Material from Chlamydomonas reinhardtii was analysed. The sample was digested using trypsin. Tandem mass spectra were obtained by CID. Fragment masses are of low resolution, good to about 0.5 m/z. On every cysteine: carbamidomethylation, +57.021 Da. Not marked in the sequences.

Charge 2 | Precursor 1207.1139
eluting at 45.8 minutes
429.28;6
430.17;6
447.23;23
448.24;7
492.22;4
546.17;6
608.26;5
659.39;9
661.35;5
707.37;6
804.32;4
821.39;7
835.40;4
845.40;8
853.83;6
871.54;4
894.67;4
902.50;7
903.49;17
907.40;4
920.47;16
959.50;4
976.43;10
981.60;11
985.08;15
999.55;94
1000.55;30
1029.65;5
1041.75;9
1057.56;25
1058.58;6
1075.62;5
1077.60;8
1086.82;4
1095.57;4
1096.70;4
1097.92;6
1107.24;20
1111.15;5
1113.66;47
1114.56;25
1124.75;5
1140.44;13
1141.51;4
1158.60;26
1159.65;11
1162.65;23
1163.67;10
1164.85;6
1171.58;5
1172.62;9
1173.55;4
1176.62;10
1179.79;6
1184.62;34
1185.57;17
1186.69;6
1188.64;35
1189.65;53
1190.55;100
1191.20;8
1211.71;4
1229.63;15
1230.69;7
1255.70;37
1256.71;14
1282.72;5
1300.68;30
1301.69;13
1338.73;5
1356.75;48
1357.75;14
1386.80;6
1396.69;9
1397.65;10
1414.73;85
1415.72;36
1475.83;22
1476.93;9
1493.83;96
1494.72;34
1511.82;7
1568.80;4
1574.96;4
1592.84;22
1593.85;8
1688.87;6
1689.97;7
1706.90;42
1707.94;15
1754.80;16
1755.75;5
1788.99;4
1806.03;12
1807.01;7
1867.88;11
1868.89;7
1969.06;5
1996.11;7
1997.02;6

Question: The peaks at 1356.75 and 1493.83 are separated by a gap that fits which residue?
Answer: It works out to 137.08, which fits histidine (H) (residue mass 137.06).

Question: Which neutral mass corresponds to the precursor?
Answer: The value is 2412.213 Da, the product of (m/z − 1.00728) and 2.

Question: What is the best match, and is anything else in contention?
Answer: AEMLYVNVHTAANPGGEIQGTLK - 99%

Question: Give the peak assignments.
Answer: 1493.83 y15, 999.55 y10, 1414.73 b13, 1356.75 y14, 1113.66 y11, 1706.90 y17, 1255.70 y13, 1415.72 b13 iso1, 1494.72 y15 iso1, 1184.62 y12, 1000.55 y10 iso1, 1300.68 b12, 1158.60 b10, 1057.56 b9, 1114.56 y11 iso1, 1162.65 y22-H2O²⁺, 1592.84 y16, 1475.83 y15-H2O, 1107.24 y21²⁺, 903.49 b8-NH3, 1185.57 y12 iso1, 1754.80 b17, 920.47 b8, 985.08 y19²⁺, 1707.94 y17 iso1, 1229.63 b11, 1357.75 y14 iso1, 1256.71 y13 iso1, 1301.69 b12 iso1, 1140.44 b10-H2O, 1806.03 y18, 1159.65 b10 iso1, 1867.88 b18, 981.60 y10-H2O, 1397.65 b13-NH3, 1476.93 y15-H2O iso1, 659.39 y6, 1396.69 b13-H2O, 1041.75 y20²⁺, 1593.85 y16 iso1, 845.40 y8, 1077.60 b21²⁺, 821.39 b7, 1807.01 y18 iso1, 1230.69 b11 iso1, 1996.11 b19, 1868.89 b18 iso1, 1511.82 b14, 1058.58 b9 iso1, 1688.87 y17-H2O, 1997.02 b19 iso1, 1386.80 a13, 707.37 b6, 1282.72 b12-H2O, 608.26 b5, 1338.73 y14-H2O, 1755.75 b17 iso1, 1969.06 y19, 1029.65 a9, 1171.58 y22²⁺, 1568.80 b15, 1574.96 y16-H2O, 1211.71 b11-H2O, 1095.57 y11-H2O, 1788.99 y18-NH3, 804.32 b7-NH3

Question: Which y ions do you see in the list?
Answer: y6, y8, y10, y11, y12, y13, y14, y15, y16, y17, y18, y19, y20, y21 and y22.

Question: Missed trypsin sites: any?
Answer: No missed sites.

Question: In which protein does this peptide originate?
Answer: CHRD domain-containing protein (CHLRE_12g533150v5, A8IVS3), residues 158 to 180.

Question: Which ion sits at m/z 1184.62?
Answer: The peak at m/z 1184.62 belongs to y12, i.e. the last 12 residues (ANPGGEIQGTLK), charge 1+.